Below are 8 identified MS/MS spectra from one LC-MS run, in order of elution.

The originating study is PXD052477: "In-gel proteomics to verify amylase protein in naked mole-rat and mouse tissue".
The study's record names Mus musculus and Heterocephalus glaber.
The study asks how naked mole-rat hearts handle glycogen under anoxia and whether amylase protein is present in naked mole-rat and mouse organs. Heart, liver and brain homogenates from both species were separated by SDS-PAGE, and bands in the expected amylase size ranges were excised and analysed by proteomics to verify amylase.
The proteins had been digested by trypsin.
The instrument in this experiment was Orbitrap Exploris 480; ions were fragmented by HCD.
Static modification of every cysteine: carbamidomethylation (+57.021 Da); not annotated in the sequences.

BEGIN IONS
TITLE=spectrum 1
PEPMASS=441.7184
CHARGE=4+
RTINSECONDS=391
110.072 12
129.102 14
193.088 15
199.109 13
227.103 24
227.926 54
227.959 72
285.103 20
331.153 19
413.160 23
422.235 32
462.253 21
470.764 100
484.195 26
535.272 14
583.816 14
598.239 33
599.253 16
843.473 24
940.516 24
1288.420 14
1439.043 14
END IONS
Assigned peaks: 110.072 (imm H) | 129.102 (y1-H2O) | 199.109 (internal PE-CO) | 227.103 (internal PE) | 285.103 (b2) | 413.160 (b3) | 422.235 (y7(2+)) | 462.253 (y8-NH3(2+)) | 470.764 (y8(2+)) | 484.195 (b4) | 583.816 (y10(2+)) | 598.239 (b5) | 843.473 (y7) | 940.516 (y8)
Peptide: HM(+15.99)QANPEPPKKNNDK (90%)
Formula: C73H118N24O25S
Order not shown by the fragments: H1-M2, P6-E7, P9-K15

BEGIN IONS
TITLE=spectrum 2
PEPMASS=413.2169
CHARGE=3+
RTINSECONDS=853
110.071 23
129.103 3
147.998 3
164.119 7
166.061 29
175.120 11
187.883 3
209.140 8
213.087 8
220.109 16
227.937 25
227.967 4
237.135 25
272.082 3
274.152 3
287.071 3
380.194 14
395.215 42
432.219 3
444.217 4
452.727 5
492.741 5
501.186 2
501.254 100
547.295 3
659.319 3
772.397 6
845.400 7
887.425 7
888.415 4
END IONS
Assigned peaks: 110.071 (imm H) | 175.120 (y1) | 209.140 (a2) | 213.087 (internal PD) | 237.135 (b2) | 274.152 (y4(2+)) | 380.194 (y9(3+)) | 395.215 (y6(2+)) | 444.217 (y7-NH3(2+)) | 452.727 (y7(2+)) | 492.741 (y8-NH3(2+)) | 501.254 (y8(2+)) | 547.295 (y4) | 772.397 (y6-NH3) | 887.425 (y7-NH3)
Peptide: VHPDLESERR (90%)
Formula: C51H84N18O18
Protein: Acyl-coenzyme A oxidase (Acox2, A0AAX6Q463)
Order not shown by the fragments: L5-E6, S7-R9

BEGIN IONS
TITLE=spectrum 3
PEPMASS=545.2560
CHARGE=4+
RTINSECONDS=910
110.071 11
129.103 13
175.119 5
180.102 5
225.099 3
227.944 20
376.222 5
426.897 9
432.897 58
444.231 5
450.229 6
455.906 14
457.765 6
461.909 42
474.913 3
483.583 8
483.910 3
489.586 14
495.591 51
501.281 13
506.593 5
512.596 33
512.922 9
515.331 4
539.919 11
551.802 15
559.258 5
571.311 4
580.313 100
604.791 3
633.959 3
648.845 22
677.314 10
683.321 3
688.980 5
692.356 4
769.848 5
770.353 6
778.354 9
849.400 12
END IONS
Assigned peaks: 110.071 (imm H) | 129.103 (y1-H2O) | 180.102 (y4-NH3(2+)) | 376.222 (y4) | 559.258 (y18(3+)) | 604.791 (y13(2+)) | 677.314 (y7) | 688.980 (y21(3+)) | 769.848 (y17(2+)) | 770.353 (y17(2+) 13C) | 778.354 (y8) | 849.400 (y9)
Peptide: LM(+15.99)ELHGEGSSSGKATGDETGAK (90%)
Formula: C87H144N26O37S
Order not shown by the fragments: M2-L4, G6-S9, S10-K13, G16-E18, T19-K22

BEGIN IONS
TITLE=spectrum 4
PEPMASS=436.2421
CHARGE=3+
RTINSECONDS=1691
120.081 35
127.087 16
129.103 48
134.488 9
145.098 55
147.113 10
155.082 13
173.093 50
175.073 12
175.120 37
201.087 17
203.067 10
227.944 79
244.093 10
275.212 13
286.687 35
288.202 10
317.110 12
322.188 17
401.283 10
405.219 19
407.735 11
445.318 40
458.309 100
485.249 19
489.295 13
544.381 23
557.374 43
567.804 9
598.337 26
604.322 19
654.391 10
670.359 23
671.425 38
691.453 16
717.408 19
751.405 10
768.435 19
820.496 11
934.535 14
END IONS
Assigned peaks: 120.081 (imm F) | 129.103 (y1-H2O) | 145.098 (a2) | 147.113 (y1) | 155.082 (b2-H2O) | 173.093 (b2) | 275.212 (y2) | 445.318 (y4) | 544.381 (y5) | 567.804 (y10(2+)) | 691.453 (y6) | 820.496 (y7) | 934.535 (y8)
Peptide: TAAENEFVGLKK (90%)
Formula: C58H95N15O19
Protein: Keratin, type II cytoskeletal 2 oral (Krt76, Q3UV17)
Order not shown by the fragments: T1-A2, A3-E4, G9-L10

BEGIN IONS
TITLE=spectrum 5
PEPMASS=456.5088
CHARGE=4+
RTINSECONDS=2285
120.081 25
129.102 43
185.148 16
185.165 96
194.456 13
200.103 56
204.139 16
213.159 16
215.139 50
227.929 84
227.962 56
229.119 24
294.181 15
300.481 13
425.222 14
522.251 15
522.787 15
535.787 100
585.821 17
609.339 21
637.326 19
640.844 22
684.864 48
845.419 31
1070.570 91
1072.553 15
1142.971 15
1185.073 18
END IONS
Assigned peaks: 120.081 (imm F) | 129.102 (y1-H2O) | 185.165 (a2) | 200.103 (internal AQ) | 213.159 (b2) | 229.119 (internal VE) | 294.181 (y2) | 535.787 (y9(2+)) | 637.326 (y5) | 640.844 (y11-NH3(2+)) | 684.864 (y12(2+)) | 845.419 (y7) | 1070.570 (y9)
Peptide: LVEIAQVPKAHVDEFK (90%)
Formula: C84H135N21O24
Order not shown by the fragments: L1-V2, E3-I4, A5-V7, P8-K9, A10-H11, V12-E14, F15-K16

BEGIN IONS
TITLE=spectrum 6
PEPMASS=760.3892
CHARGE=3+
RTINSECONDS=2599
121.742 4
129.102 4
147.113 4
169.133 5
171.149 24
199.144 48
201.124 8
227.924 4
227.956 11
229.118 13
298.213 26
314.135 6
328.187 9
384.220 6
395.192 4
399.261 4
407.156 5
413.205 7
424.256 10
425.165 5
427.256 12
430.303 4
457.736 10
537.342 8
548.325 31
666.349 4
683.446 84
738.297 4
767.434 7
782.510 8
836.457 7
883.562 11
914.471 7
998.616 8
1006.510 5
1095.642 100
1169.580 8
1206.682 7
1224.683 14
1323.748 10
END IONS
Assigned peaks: 129.102 (y1-H2O) | 147.113 (y1) | 384.220 (b7(2+)) | 457.736 (b8(2+)) | 767.434 (b7) | 914.471 (b8) | 1006.510 (y10) | 1169.580 (y11)
Peptide: HRGFLGVM(+15.99)PVYSAAEDALTTK (90%)
Formula: C101H159N27O31S
Protein: Ketimine reductase mu-crystallin (Crym, G5BV92)
Order not shown by the fragments: H1-V7, P9-V10, S12-T20

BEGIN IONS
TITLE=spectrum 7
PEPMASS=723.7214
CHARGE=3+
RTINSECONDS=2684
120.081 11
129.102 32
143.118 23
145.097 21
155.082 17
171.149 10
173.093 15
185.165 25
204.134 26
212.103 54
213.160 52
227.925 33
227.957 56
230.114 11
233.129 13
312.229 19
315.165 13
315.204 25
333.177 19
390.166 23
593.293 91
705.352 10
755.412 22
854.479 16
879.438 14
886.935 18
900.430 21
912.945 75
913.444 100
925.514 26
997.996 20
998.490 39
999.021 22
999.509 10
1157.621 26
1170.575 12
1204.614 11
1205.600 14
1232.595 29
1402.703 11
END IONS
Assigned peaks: 129.102 (y1-H2O) | 185.165 (a2) | 213.160 (b2) | 312.229 (b3) | 755.412 (y7) | 854.479 (y8) | 879.438 (y18(2+)) | 925.514 (y9) | 998.490 (b11-NH3)
Peptide: VLVVGMGNSGTDIAVEASHLAK as its M+1 isotope (90%)
Formula: C93H158N26O31S
Order not shown by the fragments: V1-L2, G5-I13, E16-K22

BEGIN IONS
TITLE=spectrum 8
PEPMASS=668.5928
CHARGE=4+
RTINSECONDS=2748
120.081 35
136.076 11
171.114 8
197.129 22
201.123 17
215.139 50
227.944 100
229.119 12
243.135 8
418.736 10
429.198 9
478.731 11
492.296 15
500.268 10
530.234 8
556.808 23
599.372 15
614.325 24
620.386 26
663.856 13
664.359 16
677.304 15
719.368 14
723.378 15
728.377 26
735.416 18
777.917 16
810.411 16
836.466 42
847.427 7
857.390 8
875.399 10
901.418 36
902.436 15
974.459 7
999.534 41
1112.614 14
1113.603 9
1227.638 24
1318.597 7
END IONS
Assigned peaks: 120.081 (imm F) | 136.076 (imm Y) | 171.114 (internal GL) | 201.123 (internal TV) | 215.139 (a2) | 229.119 (internal VE) | 243.135 (b2) | 418.736 (y7(2+)) | 492.296 (y4) | 500.268 (y8(2+)) | 556.808 (y9(2+)) | 614.325 (y10(2+)) | 620.386 (y5) | 663.856 (y11(2+)) | 664.359 (y11(2+) 13C) | 719.368 (y12-H2O(2+)) | 728.377 (y12(2+)) | 735.416 (y6) | 777.917 (y13(2+)) | 810.411 (y21(3+)) | 836.466 (y7) | 901.418 (b8-H2O) | 999.534 (y8) | 1112.614 (y9) | 1227.638 (y10)
Peptide: EIFDSRGNPTVEVDLYTDKGLFR (99%)
Formula: C119H183N31O39
Protein: phosphopyruvate hydratase (Eno1, G5C546)
Order not shown by the fragments: E1-I2, F3-T10, G20-R23